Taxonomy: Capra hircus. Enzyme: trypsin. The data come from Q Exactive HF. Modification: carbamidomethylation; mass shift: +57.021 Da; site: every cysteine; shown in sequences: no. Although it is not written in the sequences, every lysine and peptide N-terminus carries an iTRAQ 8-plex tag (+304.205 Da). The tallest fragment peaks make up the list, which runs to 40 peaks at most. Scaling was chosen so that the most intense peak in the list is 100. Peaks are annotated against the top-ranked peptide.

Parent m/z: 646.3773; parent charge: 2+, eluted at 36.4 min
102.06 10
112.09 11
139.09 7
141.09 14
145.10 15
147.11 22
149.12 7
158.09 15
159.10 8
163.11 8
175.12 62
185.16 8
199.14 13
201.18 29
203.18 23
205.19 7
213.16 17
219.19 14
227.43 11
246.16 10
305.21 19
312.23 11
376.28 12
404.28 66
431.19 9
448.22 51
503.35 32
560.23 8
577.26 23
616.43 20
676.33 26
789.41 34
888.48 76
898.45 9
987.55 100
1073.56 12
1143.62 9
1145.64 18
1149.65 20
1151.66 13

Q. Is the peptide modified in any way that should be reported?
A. The answer is no.

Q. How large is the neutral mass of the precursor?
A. Evaluating 2 × (m/z − 1.00728) gives 1290.740 Da.

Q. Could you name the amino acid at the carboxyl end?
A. Arginine, i.e. R.

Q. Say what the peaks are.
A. {"175.12": "y1", "448.22": "y4", "577.26": "y5", "676.33": "y6", "789.41": "y7", "888.48": "y8", "404.28": "b1", "503.35": "b2", "616.43": "b3", "158.09": "y1-NH3", "431.19": "y4-NH3", "560.23": "y5-NH3", "376.28": "a1", "185.16": "VL-CO internal", "213.16": "VL internal", "312.23": "VLV internal", "102.06": "imm. E", "112.09": "imm. R-NH3"}

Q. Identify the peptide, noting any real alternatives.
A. VVLVEGSER (0.99)